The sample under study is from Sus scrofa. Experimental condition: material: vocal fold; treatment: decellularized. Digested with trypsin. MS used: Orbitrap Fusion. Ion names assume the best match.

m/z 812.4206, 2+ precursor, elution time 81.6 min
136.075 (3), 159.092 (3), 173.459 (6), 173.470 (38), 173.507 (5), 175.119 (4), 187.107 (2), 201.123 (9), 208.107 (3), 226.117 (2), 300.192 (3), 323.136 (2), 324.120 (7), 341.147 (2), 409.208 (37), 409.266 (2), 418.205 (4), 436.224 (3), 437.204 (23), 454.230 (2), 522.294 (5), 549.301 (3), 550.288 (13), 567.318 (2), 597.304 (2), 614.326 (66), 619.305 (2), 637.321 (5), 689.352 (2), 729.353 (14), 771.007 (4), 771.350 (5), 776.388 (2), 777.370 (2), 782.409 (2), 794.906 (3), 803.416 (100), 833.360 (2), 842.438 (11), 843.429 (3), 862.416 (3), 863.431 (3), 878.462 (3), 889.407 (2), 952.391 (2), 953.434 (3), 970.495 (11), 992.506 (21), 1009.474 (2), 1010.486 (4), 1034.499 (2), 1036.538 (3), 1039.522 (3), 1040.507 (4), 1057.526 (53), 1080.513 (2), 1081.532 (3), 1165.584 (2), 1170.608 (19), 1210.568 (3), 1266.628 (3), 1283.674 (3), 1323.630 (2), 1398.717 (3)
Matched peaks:
| m/z | ion |
|---|---|
| 175.119 | y1 +R |
| 418.205 | y3 +NE |
| 614.326 | y5 +PV |
| 729.353 | y6 +D |
| 842.438 | y7 +L |
| 970.495 | y8 +Q |
| 1057.526 | y9 +S |
| 1170.608 | y10 +I |
| 1283.674 | y11 +I |
| 1398.717 | y12 +D |
| 226.117 | b2 +QP |
| 341.147 | b3 +D |
| 454.230 | b4 +I |
| 567.318 | b5 +I |
| 782.409 | b7 +SQ |
| 597.304 | y5-NH3 |
| 1039.522 | y9-H2O |
| 1040.507 | y9-NH3 |
| 208.107 | b2-H2O |
| 323.136 | b3-H2O |
| 324.120 | b3-NH3 |
| 436.224 | b4-H2O |
| 437.204 | b4-NH3 |
| 549.301 | b5-H2O |
| 550.288 | b5-NH3 |
| 637.321 | b6-NH3 |
| 878.462 | b8-NH3 |
| 992.506 | b9-H2O |
| 803.416 | precursor-H2O++ |
| 201.123 | IS internal |
Suggested sequence: QPDIISQLDPVNER (99%)
Mods: none; Formula: C69H114N20O25; Calculated mass: 1622.8264 Da; Precursor error: +0.2 ppm; Intensity explained: 70%; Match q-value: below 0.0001; Order not shown by the fragments: Q1-P2, P10-V11, N12-E13